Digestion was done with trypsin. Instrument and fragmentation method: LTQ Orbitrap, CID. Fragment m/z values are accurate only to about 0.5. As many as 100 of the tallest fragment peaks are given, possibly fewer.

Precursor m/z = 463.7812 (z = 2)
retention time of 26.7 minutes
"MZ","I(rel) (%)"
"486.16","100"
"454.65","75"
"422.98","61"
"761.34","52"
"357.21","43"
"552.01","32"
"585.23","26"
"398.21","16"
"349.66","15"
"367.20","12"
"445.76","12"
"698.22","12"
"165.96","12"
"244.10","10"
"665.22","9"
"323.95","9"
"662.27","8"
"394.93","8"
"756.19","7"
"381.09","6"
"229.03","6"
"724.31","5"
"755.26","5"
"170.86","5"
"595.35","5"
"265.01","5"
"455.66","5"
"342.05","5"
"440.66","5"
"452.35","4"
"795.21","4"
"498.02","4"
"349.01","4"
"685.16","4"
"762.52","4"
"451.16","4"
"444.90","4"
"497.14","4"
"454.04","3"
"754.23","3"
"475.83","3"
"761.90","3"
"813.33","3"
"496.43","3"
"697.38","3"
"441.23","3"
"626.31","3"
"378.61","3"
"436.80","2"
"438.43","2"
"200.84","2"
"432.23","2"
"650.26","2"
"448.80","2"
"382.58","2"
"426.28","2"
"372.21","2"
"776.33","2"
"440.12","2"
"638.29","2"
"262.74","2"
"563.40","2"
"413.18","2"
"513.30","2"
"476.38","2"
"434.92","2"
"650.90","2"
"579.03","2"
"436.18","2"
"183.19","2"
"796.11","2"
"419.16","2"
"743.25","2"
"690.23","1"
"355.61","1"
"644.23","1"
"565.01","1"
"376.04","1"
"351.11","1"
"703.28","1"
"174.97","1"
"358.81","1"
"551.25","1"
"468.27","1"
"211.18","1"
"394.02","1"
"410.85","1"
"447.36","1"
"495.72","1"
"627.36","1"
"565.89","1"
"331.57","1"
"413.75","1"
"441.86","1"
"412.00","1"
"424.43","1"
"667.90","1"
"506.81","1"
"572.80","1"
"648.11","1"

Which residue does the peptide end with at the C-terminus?
Lysine, K.

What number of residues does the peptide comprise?
Residue count: 8.

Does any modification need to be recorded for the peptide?
No, nothing to report.

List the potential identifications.
EVLVELPK
ID confidence: 98%
Runners-up: none close

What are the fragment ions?
y4+ 486.16; parent-H2O++ 454.65; y3+ 357.21; y5+ 585.23; y6++ 349.66; y6+ 698.22; y2+ 244.10; b6-H2O+ 665.22; b2+ 229.03; b3+ 342.05; b4+ 441.23